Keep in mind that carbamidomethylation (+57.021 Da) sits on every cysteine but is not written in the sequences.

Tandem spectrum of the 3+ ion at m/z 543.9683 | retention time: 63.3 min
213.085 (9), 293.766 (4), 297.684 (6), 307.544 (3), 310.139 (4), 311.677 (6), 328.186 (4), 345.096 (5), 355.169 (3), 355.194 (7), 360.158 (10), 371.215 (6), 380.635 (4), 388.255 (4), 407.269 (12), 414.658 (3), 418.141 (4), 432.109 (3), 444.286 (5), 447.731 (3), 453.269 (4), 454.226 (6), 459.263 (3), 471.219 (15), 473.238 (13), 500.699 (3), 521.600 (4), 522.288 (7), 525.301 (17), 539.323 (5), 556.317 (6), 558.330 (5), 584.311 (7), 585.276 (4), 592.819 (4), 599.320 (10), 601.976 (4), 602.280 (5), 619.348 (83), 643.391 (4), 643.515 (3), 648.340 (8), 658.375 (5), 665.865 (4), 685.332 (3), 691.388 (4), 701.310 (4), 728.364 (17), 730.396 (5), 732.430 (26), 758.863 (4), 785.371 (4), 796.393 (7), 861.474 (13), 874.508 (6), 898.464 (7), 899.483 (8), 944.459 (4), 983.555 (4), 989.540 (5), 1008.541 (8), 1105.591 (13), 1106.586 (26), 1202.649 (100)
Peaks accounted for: 407.269 [y(3) +FIK]; 522.288 [y(4) +D]; 619.348 [y(5) +P]; 732.430 [y(6) +L]; 861.474 [y(7) +E]; 1008.541 [y(8) +F]; 1105.591 [y(9) +P]; 1202.649 [y(10) +P]; 665.865 [y(11) 2+ +K]; 730.396 [y(12) 2+ +E]; 525.301 [b(5)]; 311.677 [b(6) 2+ +P]; 898.464 [b(8) +FE]; 592.819 [y(10)-H2O 2+]; 213.085 [int. PD]; 360.158 [int. PDF]; 473.238 [int. LPDF]; 584.311 [int. PPFEL]
Call: GIEKPPFELPDFIK (very high, 99%)
Chemical formula: C79H120N16O21; Calculated mass: 1628.8814 Da; Precursor error: +1.0 ppm; Intensity explained: 57%; Backbone bonds with an ion: 10 of 13; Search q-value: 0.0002
Probable second peptide in the scan: VDILEMLQK/2 at m/z 544.80, with 328.186 [b(3)]; 388.255 [y(3)]; 648.340 [y(5)]; 874.508 [y(7)]; 989.540 [y(8)]

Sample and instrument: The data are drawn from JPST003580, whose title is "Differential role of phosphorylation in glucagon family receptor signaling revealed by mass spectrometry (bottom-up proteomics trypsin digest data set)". Taxonomy: Homo sapiens. Sample details: strain: FreeStyle 293-F; material: cells; treatment: biotinylated GCGR antagonist; dose: 1 µM; time: 10 min. Digestion protease: trypsin.